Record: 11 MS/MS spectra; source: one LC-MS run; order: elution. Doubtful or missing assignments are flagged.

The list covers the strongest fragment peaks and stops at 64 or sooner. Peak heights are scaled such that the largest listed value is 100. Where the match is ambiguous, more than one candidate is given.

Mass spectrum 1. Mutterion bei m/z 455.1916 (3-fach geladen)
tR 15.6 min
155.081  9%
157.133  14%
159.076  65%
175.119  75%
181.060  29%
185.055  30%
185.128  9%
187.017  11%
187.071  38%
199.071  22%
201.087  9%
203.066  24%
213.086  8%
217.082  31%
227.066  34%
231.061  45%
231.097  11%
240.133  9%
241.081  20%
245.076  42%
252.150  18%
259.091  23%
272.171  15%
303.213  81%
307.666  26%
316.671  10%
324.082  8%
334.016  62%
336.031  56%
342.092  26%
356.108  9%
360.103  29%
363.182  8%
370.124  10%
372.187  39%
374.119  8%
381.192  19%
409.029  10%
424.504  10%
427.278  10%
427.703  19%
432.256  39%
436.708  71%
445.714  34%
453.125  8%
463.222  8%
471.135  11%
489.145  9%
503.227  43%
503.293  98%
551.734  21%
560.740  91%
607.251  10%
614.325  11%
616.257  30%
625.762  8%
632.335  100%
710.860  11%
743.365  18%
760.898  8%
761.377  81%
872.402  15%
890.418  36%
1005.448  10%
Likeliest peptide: GGEDDEEEAEKR (99%)
Molecular formula: C52H82N16O27
Monoisotopic mass: 1362.5535 Da
Precursor mass error: -0.4 ppm
Intensity explained: 77%
Residues whose order the peaks leave open: G1-E3
Matched peaks:
155.081  9% ?
157.133  14% ?
159.076  65% int(GE-28)
175.119  75% y1
181.060  29% ?
185.055  30% ?
185.128  9% ?
187.017  11% ?
187.071  38% int(GE)
199.071  22% ?
201.087  9% int(EA)
203.066  24% int(DD-28)
213.086  8% ?
217.082  31% int(ED-28)
227.066  34% int(ED-18)
231.061  45% int(DD)
231.097  11% int(EE-28)
240.133  9% ?
241.081  20% int(EE-18)
245.076  42% int(ED)
252.150  18% y4^2+
259.091  23% int(EE)
272.171  15% ?
303.213  81% y2
307.666  26% y5-18^2+
316.671  10% y5^2+
324.082  8% ?
334.016  62% ?
336.031  56% ?
342.092  26% int(EDD-18)
356.108  9% int(DEE-18)
360.103  29% int(EDD)
363.182  8% ?
370.124  10% ?
372.187  39% y6-18^2+
374.119  8% int(DEE)
381.192  19% y6^2+
409.029  10% ?
424.504  10% ?
427.278  10% ?
427.703  19% ?
432.256  39% y3
436.708  71% y7-18^2+
445.714  34% y7^2+
453.125  8% ?
463.222  8% ?
471.135  11% ?
489.145  9% int(EDDE)
503.227  43% y8^2+
503.293  98% y4
551.734  21% y9-18^2+
560.740  91% y9^2+
607.251  10% ?
614.325  11% y5-18
616.257  30% y10-18^2+
625.762  8% ?
632.335  100% y5
710.860  11% ?
743.365  18% y6-18
760.898  8% ?
761.377  81% y6
872.402  15% y7-18
890.418  36% y7
1005.448  10% y8

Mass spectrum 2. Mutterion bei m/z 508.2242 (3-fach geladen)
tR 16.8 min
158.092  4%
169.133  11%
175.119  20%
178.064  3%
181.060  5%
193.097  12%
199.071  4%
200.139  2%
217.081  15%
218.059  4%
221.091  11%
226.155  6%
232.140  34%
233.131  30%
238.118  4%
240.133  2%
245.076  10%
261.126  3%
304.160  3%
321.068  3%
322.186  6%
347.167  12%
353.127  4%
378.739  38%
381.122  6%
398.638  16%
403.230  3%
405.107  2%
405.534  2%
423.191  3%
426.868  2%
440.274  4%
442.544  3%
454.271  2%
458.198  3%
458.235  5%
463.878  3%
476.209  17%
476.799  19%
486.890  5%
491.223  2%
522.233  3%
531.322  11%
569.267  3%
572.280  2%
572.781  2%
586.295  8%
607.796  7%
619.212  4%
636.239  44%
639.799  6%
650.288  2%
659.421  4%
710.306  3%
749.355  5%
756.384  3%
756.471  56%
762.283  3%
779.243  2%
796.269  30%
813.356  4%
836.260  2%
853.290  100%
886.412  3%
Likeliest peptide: DEAKEHYQM[Oxidation]AER (90%)
Molecular formula: C62H95N19O24S
Monoisotopic mass: 1521.6518 Da
Precursor mass error: -0.7 ppm
Intensity explained: 16%
Residues whose order the peaks leave open: D1-E2, A3-H6, M9-A10
Matched peaks:
158.092  4% y1-17
169.133  11% ?
175.119  20% y1
178.064  3% ?
181.060  5% ?
193.097  12% ?
199.071  4% ?
200.139  2% ?
217.081  15% a2
218.059  4% ?
221.091  11% ?
226.155  6% ?
232.140  34% ?
233.131  30% ?
238.118  4% ?
240.133  2% ?
245.076  10% b2
261.126  3% ?
304.160  3% y2
321.068  3% ?
322.186  6% ?
347.167  12% ?
353.127  4% ?
378.739  38% ?
381.122  6% ?
398.638  16% ?
403.230  3% ?
405.107  2% ?
405.534  2% ?
423.191  3% ?
426.868  2% y10^3+
440.274  4% ?
442.544  3% ?
454.271  2% ?
458.198  3% ?
458.235  5% y4-64
463.878  3% ?
476.209  17% ?
476.799  19% ?
486.890  5% parent-64^3+
491.223  2% ?
522.233  3% y4
531.322  11% ?
569.267  3% ?
572.280  2% ?
572.781  2% ?
586.295  8% y5-64
607.796  7% y10-64^2+
619.212  4% ?
636.239  44% ?
639.799  6% y10^2+
650.288  2% y5
659.421  4% ?
710.306  3% b6
749.355  5% y6-64
756.384  3% ?
756.471  56% ?
762.283  3% ?
779.243  2% ?
796.269  30% ?
813.356  4% y6
836.260  2% ?
853.290  100% ?
886.412  3% y7-64

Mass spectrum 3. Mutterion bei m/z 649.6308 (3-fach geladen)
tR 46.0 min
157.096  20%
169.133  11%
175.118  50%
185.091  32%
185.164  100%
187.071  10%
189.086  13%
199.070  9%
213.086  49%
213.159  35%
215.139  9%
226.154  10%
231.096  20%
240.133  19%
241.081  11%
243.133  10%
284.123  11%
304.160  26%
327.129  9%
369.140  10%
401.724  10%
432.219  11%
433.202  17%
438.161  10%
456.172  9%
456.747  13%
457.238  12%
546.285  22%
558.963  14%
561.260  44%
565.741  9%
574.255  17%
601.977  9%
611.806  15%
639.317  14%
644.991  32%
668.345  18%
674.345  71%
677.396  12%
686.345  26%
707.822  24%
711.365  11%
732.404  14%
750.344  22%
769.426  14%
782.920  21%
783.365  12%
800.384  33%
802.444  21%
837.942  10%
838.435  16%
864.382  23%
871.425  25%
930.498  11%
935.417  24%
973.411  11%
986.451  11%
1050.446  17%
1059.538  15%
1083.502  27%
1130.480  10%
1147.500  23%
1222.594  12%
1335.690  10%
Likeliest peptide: VIEGEGTNPDANGM[Oxidation]LEER (99%)
Molecular formula: C78H127N23O33S
Monoisotopic mass: 1945.8687 Da
Precursor mass error: +0.9 ppm
Intensity explained: 42%
Residues whose order the peaks leave open: V1-I2, E3-N8, G13-M14
Matched peaks:
157.096  20% ?
169.133  11% ?
175.118  50% y1
185.091  32% ?
185.164  100% a2
187.071  10% ?
189.086  13% ?
199.070  9% ?
213.086  49% ?
213.159  35% b2
215.139  9% ?
226.154  10% ?
231.096  20% ?
240.133  19% ?
241.081  11% ?
243.133  10% ?
284.123  11% int(PDA)
304.160  26% y2
327.129  9% int(NPD)
369.140  10% ?
401.724  10% ?
432.219  11% ?
433.202  17% y3
438.161  10% ?
456.172  9% ?
456.747  13% ?
457.238  12% ?
546.285  22% y4
558.963  14% ?
561.260  44% ?
565.741  9% y10-17^2+
574.255  17% y10^2+
601.977  9% ?
611.806  15% ?
639.317  14% ?
644.991  32% ?
668.345  18% ?
674.345  71% ?
677.396  12% ?
686.345  26% y6-64
707.822  24% ?
711.365  11% ?
732.404  14% ?
750.344  22% y6
769.426  14% ?
782.920  21% ?
783.365  12% ?
800.384  33% b8
802.444  21% ?
837.942  10% ?
838.435  16% ?
864.382  23% y7
871.425  25% y8-64
930.498  11% ?
935.417  24% y8
973.411  11% ?
986.451  11% y9-64
1050.446  17% y9
1059.538  15% ?
1083.502  27% b11
1130.480  10% y10-17
1147.500  23% y10
1222.594  12% ?
1335.690  10% ?

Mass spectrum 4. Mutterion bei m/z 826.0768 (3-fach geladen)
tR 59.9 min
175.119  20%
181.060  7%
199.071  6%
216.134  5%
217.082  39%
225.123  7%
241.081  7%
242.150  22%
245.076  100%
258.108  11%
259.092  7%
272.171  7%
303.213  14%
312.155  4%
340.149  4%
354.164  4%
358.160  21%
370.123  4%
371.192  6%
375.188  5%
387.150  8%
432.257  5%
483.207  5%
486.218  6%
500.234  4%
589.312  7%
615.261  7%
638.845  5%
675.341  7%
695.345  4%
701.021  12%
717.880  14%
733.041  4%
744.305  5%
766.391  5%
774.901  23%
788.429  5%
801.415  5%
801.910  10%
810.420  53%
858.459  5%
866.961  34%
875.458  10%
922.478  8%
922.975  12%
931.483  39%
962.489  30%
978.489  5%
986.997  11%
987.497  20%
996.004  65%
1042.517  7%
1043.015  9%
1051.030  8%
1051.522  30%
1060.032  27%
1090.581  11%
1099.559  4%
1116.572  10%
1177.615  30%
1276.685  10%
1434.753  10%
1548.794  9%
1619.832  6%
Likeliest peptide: DELQEEIANGTVSKSSLNEEKR (99%)
Molecular formula: C101H170N30O42
Monoisotopic mass: 2475.2089 Da
Precursor mass error: -0.1 ppm
Intensity explained: 89%
Residues whose order the peaks leave open: D1-E2, G10-T11, N18-E19
Matched peaks:
175.119  20% y1
181.060  7% ?
199.071  6% ?
216.134  5% int(SK)
217.082  39% a2
225.123  7% ?
241.081  7% int(EE-18)
242.150  22% int(LQ)
245.076  100% b2
258.108  11% int(QE)
259.092  7% int(EE)
272.171  7% ?
303.213  14% y2
312.155  4% ?
340.149  4% b3-18
354.164  4% ?
358.160  21% b3
370.123  4% ?
371.192  6% int(ELQ)
375.188  5% ?
387.150  8% int(QEE)
432.257  5% y3
483.207  5% ?
486.218  6% b4
500.234  4% int(ELQE)
589.312  7% y10^2+
615.261  7% b5
638.845  5% y11^2+
675.341  7% y5
695.345  4% ?
701.021  12% ?
717.880  14% y13^2+
733.041  4% ?
744.305  5% b6
766.391  5% y14-17^2+
774.901  23% y14^2+
788.429  5% y6
801.415  5% y15-18^2+
801.910  10% y15-17^2+
810.420  53% y15^2+
858.459  5% ?
866.961  34% y16^2+
875.458  10% y7
922.478  8% y17-18^2+
922.975  12% y17-17^2+
931.483  39% y17^2+
962.489  30% y8
978.489  5% ?
986.997  11% y18-18^2+
987.497  20% y18-17^2+
996.004  65% y18^2+
1042.517  7% ?
1043.015  9% ?
1051.030  8% y19-18^2+
1051.522  30% y19-17^2+
1060.032  27% y19^2+
1090.581  11% y9
1099.559  4% ?
1116.572  10% y20^2+
1177.615  30% y10
1276.685  10% y11
1434.753  10% y13
1548.794  9% y14
1619.832  6% y15

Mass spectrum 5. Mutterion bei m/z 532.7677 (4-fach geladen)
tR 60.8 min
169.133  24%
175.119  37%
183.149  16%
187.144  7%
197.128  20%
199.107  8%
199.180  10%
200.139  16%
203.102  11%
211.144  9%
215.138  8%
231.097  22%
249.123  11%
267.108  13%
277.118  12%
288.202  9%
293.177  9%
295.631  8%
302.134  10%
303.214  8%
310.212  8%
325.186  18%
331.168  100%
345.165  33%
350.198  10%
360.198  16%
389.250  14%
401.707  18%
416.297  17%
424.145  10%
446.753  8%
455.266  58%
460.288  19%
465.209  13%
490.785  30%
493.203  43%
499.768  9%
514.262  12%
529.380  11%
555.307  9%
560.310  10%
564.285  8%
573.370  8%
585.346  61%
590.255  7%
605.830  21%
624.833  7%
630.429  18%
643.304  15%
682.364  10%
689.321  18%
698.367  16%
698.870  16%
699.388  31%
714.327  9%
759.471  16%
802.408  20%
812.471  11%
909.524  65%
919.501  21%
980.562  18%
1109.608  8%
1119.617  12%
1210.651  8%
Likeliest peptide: RDLEEATMQHESQIATLR (90%)
Molecular formula: C87H146N28O32S
Monoisotopic mass: 2127.0379 Da
Precursor mass error: +1.8 ppm
Intensity explained: 12%
Residues whose order the peaks leave open: R1-E4, A6-Q13
Matched peaks:
169.133  24% ?
175.119  37% y1
183.149  16% ?
187.144  7% ?
197.128  20% ?
199.107  8% ?
199.180  10% ?
200.139  16% ?
203.102  11% ?
211.144  9% ?
215.138  8% ?
231.097  22% ?
249.123  11% b4-17^2+
267.108  13% ?
277.118  12% ?
288.202  9% y2
293.177  9% ?
295.631  8% ?
302.134  10% ?
303.214  8% ?
310.212  8% ?
325.186  18% ?
331.168  100% ?
345.165  33% ?
350.198  10% ?
360.198  16% ?
389.250  14% y3
401.707  18% ?
416.297  17% ?
424.145  10% ?
446.753  8% ?
455.266  58% ?
460.288  19% y4
465.209  13% b8-17^2+
490.785  30% ?
493.203  43% ?
499.768  9% ?
514.262  12% b4
529.380  11% ?
555.307  9% ?
560.310  10% ?
564.285  8% ?
573.370  8% y5
585.346  61% ?
590.255  7% ?
605.830  21% ?
624.833  7% ?
630.429  18% ?
643.304  15% b5
682.364  10% ?
689.321  18% ?
698.367  16% ?
698.870  16% ?
699.388  31% ?
714.327  9% ?
759.471  16% ?
802.408  20% ?
812.471  11% ?
909.524  65% ?
919.501  21% ?
980.562  18% ?
1109.608  8% ?
1119.617  12% ?
1210.651  8% ?

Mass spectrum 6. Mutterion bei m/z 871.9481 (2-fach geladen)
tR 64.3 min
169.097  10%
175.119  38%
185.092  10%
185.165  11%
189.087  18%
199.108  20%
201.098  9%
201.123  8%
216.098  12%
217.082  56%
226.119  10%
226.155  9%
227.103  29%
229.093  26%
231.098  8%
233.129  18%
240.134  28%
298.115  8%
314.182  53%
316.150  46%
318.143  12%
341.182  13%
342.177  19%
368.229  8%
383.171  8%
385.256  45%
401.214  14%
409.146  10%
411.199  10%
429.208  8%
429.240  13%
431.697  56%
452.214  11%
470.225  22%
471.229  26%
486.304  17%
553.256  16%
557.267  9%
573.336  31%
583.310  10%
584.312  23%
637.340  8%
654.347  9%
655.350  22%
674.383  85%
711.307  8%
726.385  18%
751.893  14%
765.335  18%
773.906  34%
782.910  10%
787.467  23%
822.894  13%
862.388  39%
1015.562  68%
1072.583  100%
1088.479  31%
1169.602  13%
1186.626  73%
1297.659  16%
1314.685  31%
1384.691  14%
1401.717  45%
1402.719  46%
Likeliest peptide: GGGGLSQNGPMITSTPIR (99%)
Molecular formula: C72H123N23O25S
Monoisotopic mass: 1741.8781 Da
Precursor mass error: +2.0 ppm
Intensity explained: 56%
Residues whose order the peaks leave open: P10-M11, P16-I17
Matched peaks:
169.097  10% ?
175.119  38% y1
185.092  10% ?
185.165  11% ?
189.087  18% int(TS)
199.108  20% int(TP)
201.098  9% a4
201.123  8% int(LS)
216.098  12% int(SQ)
217.082  56% ?
226.119  10% ?
226.155  9% ?
227.103  29% ?
229.093  26% b4
231.098  8% ?
233.129  18% ?
240.134  28% ?
298.115  8% ?
314.182  53% a5
316.150  46% ?
318.143  12% ?
341.182  13% ?
342.177  19% b5
368.229  8% y3-17
383.171  8% ?
385.256  45% y3
401.214  14% a6
409.146  10% ?
411.199  10% b6-18
429.208  8% b6
429.240  13% ?
431.697  56% ?
452.214  11% ?
470.225  22% ?
471.229  26% ?
486.304  17% y4
553.256  16% ?
557.267  9% b7
573.336  31% y5
583.310  10% ?
584.312  23% ?
637.340  8% ?
654.347  9% ?
655.350  22% ?
674.383  85% y6
711.307  8% b9-17
726.385  18% ?
751.893  14% ?
765.335  18% ?
773.906  34% ?
782.910  10% ?
787.467  23% y7
822.894  13% ?
862.388  39% ?
1015.562  68% y9
1072.583  100% y10
1088.479  31% ?
1169.602  13% y11-17
1186.626  73% y11
1297.659  16% y12-17
1314.685  31% y12
1384.691  14% y13-17
1401.717  45% y13
1402.719  46% y13 13C

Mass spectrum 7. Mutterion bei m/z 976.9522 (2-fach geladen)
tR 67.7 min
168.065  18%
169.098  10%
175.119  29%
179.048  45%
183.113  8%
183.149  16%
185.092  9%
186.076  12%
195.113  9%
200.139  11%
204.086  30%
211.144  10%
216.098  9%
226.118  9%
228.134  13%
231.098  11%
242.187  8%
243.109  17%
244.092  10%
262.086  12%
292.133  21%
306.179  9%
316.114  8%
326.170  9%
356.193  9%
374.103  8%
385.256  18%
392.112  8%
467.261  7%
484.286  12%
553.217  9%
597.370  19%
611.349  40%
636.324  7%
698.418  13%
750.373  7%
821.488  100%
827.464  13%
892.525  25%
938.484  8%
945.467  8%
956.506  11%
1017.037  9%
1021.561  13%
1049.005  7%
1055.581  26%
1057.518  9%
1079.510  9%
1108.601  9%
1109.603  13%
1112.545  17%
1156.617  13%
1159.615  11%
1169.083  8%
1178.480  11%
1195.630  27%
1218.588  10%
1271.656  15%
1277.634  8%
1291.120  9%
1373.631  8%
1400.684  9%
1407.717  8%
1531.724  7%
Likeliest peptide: IKNQITEEVTDEM[Oxidation]NLC[Carbamidomethyl] (99%)
Molecular formula: C79H133N21O32S2
Monoisotopic mass: 1951.8867 Da
Precursor mass error: +1.6 ppm
Intensity explained: 28%
Residues whose order the peaks leave open: I1-K2, N3-Q4, M13-N14
Matched peaks:
168.065  18% ?
169.098  10% ?
175.119  29% ?
179.048  45% y1
183.113  8% ?
183.149  16% ?
185.092  9% ?
186.076  12% ?
195.113  9% ?
200.139  11% ?
204.086  30% ?
211.144  10% ?
216.098  9% ?
226.118  9% ?
228.134  13% ?
231.098  11% ?
242.187  8% b2
243.109  17% ?
244.092  10% ?
262.086  12% ?
292.133  21% y2
306.179  9% ?
316.114  8% ?
326.170  9% ?
356.193  9% int(NQI)
374.103  8% int(DEM[Oxidation]-18)
385.256  18% ?
392.112  8% int(DEM[Oxidation])
467.261  7% b4-17
484.286  12% b4
553.217  9% y4
597.370  19% b5
611.349  40% ?
636.324  7% b11^2+
698.418  13% b6
750.373  7% ?
821.488  100% ?
827.464  13% b7
892.525  25% ?
938.484  8% b8-18
945.467  8% ?
956.506  11% b8
1017.037  9% ?
1021.561  13% ?
1049.005  7% ?
1055.581  26% b9
1057.518  9% ?
1079.510  9% ?
1108.601  9% ?
1109.603  13% ?
1112.545  17% ?
1156.617  13% b10
1159.615  11% ?
1169.083  8% ?
1178.480  11% ?
1195.630  27% ?
1218.588  10% ?
1271.656  15% b11
1277.634  8% ?
1291.120  9% ?
1373.631  8% ?
1400.684  9% b12
1407.717  8% ?
1531.724  7% ?

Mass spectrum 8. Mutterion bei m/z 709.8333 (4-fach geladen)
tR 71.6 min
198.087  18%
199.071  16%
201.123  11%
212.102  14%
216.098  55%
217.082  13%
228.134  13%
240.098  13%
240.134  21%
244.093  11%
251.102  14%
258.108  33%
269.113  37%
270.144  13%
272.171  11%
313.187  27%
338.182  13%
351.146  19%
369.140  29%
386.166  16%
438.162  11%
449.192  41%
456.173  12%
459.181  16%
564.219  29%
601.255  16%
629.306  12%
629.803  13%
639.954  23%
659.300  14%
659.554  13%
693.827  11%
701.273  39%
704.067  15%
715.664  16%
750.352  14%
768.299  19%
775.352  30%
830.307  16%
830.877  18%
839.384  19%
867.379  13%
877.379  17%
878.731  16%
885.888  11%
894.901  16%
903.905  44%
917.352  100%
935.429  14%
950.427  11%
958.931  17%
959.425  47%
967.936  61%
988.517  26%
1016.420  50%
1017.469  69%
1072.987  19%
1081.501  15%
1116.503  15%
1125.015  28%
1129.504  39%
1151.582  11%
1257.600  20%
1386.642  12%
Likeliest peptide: AIQSSTSQVQEQYEKLVSEHDNC[Carbamidomethyl]R (99%)
Molecular formula: C116H186N36O45S
Monoisotopic mass: 2835.3093 Da
Precursor mass error: -1.9 ppm
Intensity explained: 69%
Residues whose order the peaks leave open: A1-Q3, S4-T6, S18-E19, N22-R24
Matched peaks:
198.087  18% int(QS-18)
199.071  16% int(SE-18)
201.123  11% ?
212.102  14% ?
216.098  55% int(QS)
217.082  13% int(SE)
228.134  13% int(QV)
240.098  13% int(QE-18)
240.134  21% ?
244.093  11% ?
251.102  14% ?
258.108  33% int(QE)
269.113  37% ?
270.144  13% ?
272.171  11% ?
313.187  27% b3
338.182  13% ?
351.146  19% y5^2+
369.140  29% ?
386.166  16% int(QEQ)
438.162  11% ?
449.192  41% y3
456.173  12% ?
459.181  16% y7^2+
564.219  29% y4
601.255  16% ?
629.306  12% y10^2+
629.803  13% y10^2+ 13C
639.954  23% ?
659.300  14% ?
659.554  13% ?
693.827  11% y11^2+
701.273  39% y5
704.067  15% ?
715.664  16% ?
750.352  14% y18^3+
768.299  19% ?
775.352  30% y12^2+
830.307  16% ?
830.877  18% y13-17^2+
839.384  19% y13^2+
867.379  13% ?
877.379  17% ?
878.731  16% ?
885.888  11% ?
894.901  16% y14-18^2+
903.905  44% y14^2+
917.352  100% y7
935.429  14% ?
950.427  11% ?
958.931  17% y15-18^2+
959.425  47% y15-17^2+
967.936  61% y15^2+
988.517  26% ?
1016.420  50% y8
1017.469  69% y16^2+
1072.987  19% y17-17^2+
1081.501  15% y17^2+
1116.503  15% y18-17^2+
1125.015  28% y18^2+
1129.504  39% y9
1151.582  11% ?
1257.600  20% y10
1386.642  12% y11

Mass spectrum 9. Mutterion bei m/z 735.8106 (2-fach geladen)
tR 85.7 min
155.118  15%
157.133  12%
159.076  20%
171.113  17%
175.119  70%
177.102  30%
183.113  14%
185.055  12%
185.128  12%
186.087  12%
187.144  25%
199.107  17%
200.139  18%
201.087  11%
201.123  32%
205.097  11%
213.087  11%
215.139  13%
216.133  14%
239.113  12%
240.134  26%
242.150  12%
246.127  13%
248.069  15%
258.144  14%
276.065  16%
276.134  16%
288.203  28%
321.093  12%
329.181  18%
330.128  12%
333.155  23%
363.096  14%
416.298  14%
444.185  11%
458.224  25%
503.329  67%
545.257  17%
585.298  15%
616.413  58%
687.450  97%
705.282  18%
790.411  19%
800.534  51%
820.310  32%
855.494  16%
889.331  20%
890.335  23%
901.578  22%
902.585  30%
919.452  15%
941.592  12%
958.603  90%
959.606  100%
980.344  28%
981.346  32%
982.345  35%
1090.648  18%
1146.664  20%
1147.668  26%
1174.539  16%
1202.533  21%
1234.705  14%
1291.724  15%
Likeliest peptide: TPS[Phospho]DAELEEMIR (90%)
Molecular formula: C57H96N15O26PS
Monoisotopic mass: 1469.6109 Da
Precursor mass error: -2.9 ppm
Intensity explained: 12%
Residues whose order the peaks leave open: T1-P2, S3-A5, L7-M10
Matched peaks:
155.118  15% ?
157.133  12% ?
159.076  20% ?
171.113  17% a2
175.119  70% y1
177.102  30% ?
183.113  14% ?
185.055  12% ?
185.128  12% ?
186.087  12% ?
187.144  25% ?
199.107  17% b2
200.139  18% ?
201.087  11% ?
201.123  32% ?
205.097  11% ?
213.087  11% ?
215.139  13% ?
216.133  14% ?
239.113  12% ?
240.134  26% ?
242.150  12% ?
246.127  13% ?
248.069  15% ?
258.144  14% ?
276.065  16% ?
276.134  16% ?
288.203  28% y2
321.093  12% ?
329.181  18% ?
330.128  12% ?
333.155  23% ?
363.096  14% ?
416.298  14% ?
444.185  11% ?
458.224  25% ?
503.329  67% ?
545.257  17% ?
585.298  15% ?
616.413  58% ?
687.450  97% ?
705.282  18% ?
790.411  19% y6
800.534  51% ?
820.310  32% ?
855.494  16% ?
889.331  20% ?
890.335  23% ?
901.578  22% ?
902.585  30% ?
919.452  15% y7
941.592  12% ?
958.603  90% ?
959.606  100% ?
980.344  28% ?
981.346  32% ?
982.345  35% ?
1090.648  18% ?
1146.664  20% ?
1147.668  26% ?
1174.539  16% y10-98
1202.533  21% ?
1234.705  14% ?
1291.724  15% ?

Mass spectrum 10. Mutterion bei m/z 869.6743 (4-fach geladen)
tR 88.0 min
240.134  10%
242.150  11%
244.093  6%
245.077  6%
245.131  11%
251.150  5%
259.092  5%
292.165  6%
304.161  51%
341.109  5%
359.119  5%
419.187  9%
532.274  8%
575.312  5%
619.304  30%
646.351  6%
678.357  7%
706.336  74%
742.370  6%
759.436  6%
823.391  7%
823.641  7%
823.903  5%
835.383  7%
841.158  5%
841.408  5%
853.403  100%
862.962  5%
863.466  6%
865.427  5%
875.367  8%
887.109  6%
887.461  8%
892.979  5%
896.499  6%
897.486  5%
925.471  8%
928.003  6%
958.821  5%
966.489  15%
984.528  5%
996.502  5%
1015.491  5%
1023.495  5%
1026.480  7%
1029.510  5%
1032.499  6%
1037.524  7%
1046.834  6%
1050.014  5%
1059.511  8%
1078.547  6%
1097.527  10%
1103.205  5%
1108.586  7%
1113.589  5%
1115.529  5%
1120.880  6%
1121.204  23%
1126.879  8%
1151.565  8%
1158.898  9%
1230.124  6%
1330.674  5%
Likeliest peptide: MLEDNVDSLNEEYAKLKAQEQMHLAALSER (90%)
Molecular formula: C147H239N41O52S2
Monoisotopic mass: 3474.6759 Da
Precursor mass error: -2.2 ppm
Intensity explained: 24%
Residues whose order the peaks leave open: M1-L2, E3-D4, N5-V6, S8-L9, N10-E11, E12-K15, L16-K17, Q19-M22, A26-S28, E29-R30
Matched peaks:
240.134  10% ?
242.150  11% ?
244.093  6% ?
245.077  6% ?
245.131  11% b2
251.150  5% ?
259.092  5% ?
292.165  6% ?
304.161  51% y2
341.109  5% int(EDN-18)
359.119  5% int(EDN)
419.187  9% ?
532.274  8% ?
575.312  5% y5
619.304  30% ?
646.351  6% y6
678.357  7% ?
706.336  74% ?
742.370  6% y13^2+
759.436  6% y7
823.391  7% ?
823.641  7% ?
823.903  5% ?
835.383  7% ?
841.158  5% ?
841.408  5% ?
853.403  100% ?
862.962  5% y15^2+
863.466  6% y15^2+ 13C
865.427  5% parent-17^4+
875.367  8% ?
887.109  6% y23^3+
887.461  8% ?
892.979  5% ?
896.499  6% y8
897.486  5% ?
925.471  8% y24^3+
928.003  6% ?
958.821  5% ?
966.489  15% ?
984.528  5% ?
996.502  5% y26^3+
1015.491  5% ?
1023.495  5% b18-18^2+
1026.480  7% ?
1029.510  5% ?
1032.499  6% b18^2+
1037.524  7% ?
1046.834  6% ?
1050.014  5% ?
1059.511  8% ?
1078.547  6% ?
1097.527  10% ?
1103.205  5% ?
1108.586  7% y19^2+
1113.589  5% ?
1115.529  5% ?
1120.880  6% ?
1121.204  23% ?
1126.879  8% ?
1151.565  8% ?
1158.898  9% ?
1230.124  6% y21^2+
1330.674  5% ?

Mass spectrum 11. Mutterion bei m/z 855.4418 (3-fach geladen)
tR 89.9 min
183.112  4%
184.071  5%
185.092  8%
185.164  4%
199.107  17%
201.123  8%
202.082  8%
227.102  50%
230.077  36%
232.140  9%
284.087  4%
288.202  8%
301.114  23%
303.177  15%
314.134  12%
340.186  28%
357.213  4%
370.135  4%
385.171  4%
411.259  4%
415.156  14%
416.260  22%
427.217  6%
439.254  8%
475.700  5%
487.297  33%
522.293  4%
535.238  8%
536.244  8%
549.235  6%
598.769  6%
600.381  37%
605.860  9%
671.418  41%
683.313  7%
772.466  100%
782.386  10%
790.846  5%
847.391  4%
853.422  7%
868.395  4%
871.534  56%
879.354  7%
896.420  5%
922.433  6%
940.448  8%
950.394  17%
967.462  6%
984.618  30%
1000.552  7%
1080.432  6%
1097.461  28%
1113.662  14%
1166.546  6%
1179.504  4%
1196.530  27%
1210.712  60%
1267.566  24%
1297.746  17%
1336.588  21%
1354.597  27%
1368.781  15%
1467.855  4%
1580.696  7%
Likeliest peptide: FPVDLS[Phospho]NPFAVATVLNQEPGKLK (30%); alternatively ASC[Carbamidomethyl]GAQKEHSILLSISS[Phospho]LGRTLR (15%); alternatively something unlisted (55%)
The fragments do not clearly separate these candidates.
Matched peaks under the best match:
183.112  4% ?
184.071  5% ?
185.092  8% ?
185.164  4% ?
199.107  17% ?
201.123  8% ?
202.082  8% ?
227.102  50% ?
230.077  36% ?
232.140  9% ?
284.087  4% ?
288.202  8% ?
301.114  23% ?
303.177  15% ?
314.134  12% ?
340.186  28% ?
357.213  4% ?
370.135  4% ?
385.171  4% ?
411.259  4% ?
415.156  14% ?
416.260  22% ?
427.217  6% ?
439.254  8% ?
475.700  5% ?
487.297  33% ?
522.293  4% ?
535.238  8% ?
536.244  8% ?
549.235  6% ?
598.769  6% ?
600.381  37% ?
605.860  9% ?
671.418  41% y6
683.313  7% ?
772.466  100% ?
782.386  10% ?
790.846  5% ?
847.391  4% ?
853.422  7% ?
868.395  4% ?
871.534  56% ?
879.354  7% ?
896.420  5% ?
922.433  6% ?
940.448  8% ?
950.394  17% b8
967.462  6% ?
984.618  30% ?
1000.552  7% ?
1080.432  6% b9-17
1097.461  28% b9
1113.662  14% ?
1166.546  6% ?
1179.504  4% ?
1196.530  27% ?
1210.712  60% ?
1267.566  24% b11
1297.746  17% y12
1336.588  21% ?
1354.597  27% ?
1368.781  15% ?
1467.855  4% y14
1580.696  7% ?

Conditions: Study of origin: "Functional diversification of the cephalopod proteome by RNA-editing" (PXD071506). The study's record names Homo sapiens and Doryteuthis pealeii. Cleaved with trypsin. Instrument: Orbitrap Exploris 480, HCD.